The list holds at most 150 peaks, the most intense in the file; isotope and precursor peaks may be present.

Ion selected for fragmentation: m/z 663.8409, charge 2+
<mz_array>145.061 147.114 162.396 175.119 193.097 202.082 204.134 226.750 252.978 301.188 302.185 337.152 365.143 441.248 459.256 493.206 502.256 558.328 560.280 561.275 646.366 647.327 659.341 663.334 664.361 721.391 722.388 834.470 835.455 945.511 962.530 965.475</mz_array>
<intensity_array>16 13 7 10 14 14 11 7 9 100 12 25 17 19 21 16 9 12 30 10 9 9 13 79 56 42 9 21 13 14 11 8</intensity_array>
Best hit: SGGYQIYVGTPGK, almost certain
Modified residues: none | Molecular formula: C60H91N15O19 | Calculated monoisotopic mass: 1325.6616 Da | Backbone bonds with an ion: 10 of 12 | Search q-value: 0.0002 | Observed mass: 1325.667 Da
Marked peaks: b2 145.06 | y1 147.11 | b3 202.08 | y2 204.13 | y3 301.19 | a4 337.15 | b4 365.14 | y5-H2O 441.25 | y5 459.26 | b5 493.21 | y6 558.33 | y7 721.39 | y7+i 722.39 | y8 834.47 | y9-NH3 945.51 | y9 962.53

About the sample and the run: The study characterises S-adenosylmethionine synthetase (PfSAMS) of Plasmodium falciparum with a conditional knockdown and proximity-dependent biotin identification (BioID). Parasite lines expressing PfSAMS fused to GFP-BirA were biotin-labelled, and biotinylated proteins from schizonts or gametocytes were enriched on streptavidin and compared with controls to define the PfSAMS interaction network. Sample conditions: organism: Plasmodium falciparum; strain: NF54; extract: streptavidin pull-down of biotinylated proteins; method: nanoLC-MS/MS Orbitrap Exploris 480 DDA positive mode. Protein cleavage by trypsin. Dissociation method: HCD.